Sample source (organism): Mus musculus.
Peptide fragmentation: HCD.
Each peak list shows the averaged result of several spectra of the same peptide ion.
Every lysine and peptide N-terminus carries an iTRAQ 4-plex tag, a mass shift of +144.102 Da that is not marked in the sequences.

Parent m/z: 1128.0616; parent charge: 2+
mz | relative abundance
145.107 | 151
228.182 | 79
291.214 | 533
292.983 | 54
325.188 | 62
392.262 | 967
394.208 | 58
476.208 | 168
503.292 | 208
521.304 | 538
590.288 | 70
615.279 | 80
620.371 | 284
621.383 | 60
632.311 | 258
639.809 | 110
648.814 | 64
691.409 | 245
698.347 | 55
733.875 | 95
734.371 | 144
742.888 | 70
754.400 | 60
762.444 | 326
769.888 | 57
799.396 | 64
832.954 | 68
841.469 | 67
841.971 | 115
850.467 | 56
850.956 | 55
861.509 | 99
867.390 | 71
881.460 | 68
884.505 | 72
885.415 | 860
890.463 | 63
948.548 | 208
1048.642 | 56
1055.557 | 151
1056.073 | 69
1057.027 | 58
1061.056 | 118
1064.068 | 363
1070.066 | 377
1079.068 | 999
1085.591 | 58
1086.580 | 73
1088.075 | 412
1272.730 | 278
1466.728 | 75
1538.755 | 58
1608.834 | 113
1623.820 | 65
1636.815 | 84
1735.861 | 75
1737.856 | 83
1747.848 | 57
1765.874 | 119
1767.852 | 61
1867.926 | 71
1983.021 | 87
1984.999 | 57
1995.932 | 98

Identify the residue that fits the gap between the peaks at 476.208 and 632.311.
The residue mass of arginine (R) is 156.101, which matches the gap of 156.103.

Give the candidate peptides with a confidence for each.
- SEDRPSS[+79.9663]PQVSVAAVETK: 0.90
- SEDRPS[+79.9663]SPQVSVAAVETK: 0.10

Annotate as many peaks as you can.
145.107 (cleaved tag); 291.214 (y1); 325.188 (int PQV); 392.262 (y2); 476.208 (b3); 503.292 (y3-18); 521.304 (y3); 615.279 (b4-17); 620.371 (y4); 621.383 (y4 iso1); 632.311 (b4); 648.814 (b11-98^2); 691.409 (y5); 698.347 (b12-98^2); 733.875 (b13-98^2); 734.371 (b13-98^2 iso1); 762.444 (y6); 841.469 (y15-98^2); 841.971 (y15-98^2 iso1); 861.509 (y7); 881.460 (y15-18^2); 885.415 (b7-98); 890.463 (y15^2); 948.548 (y8); 1079.068 (parent-98^2); 1272.730 (y11); 1466.728 (b13-98); 1623.820 (y14); 1636.815 (b15-98); 1765.874 (b16-98)

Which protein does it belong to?
TP53-binding protein 1 (Tp53bp1, P70399), residues 262 to 279.

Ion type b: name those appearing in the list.
b3 and b4.

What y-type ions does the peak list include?
y1, y2, y3, y4, y5, y6, y7, y8, y11, y14 and y15.

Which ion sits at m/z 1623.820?
m/z 1623.820 is labelled y14, which refers to the last 14 residues (PSSPQVSVAAVETK), charge 1+.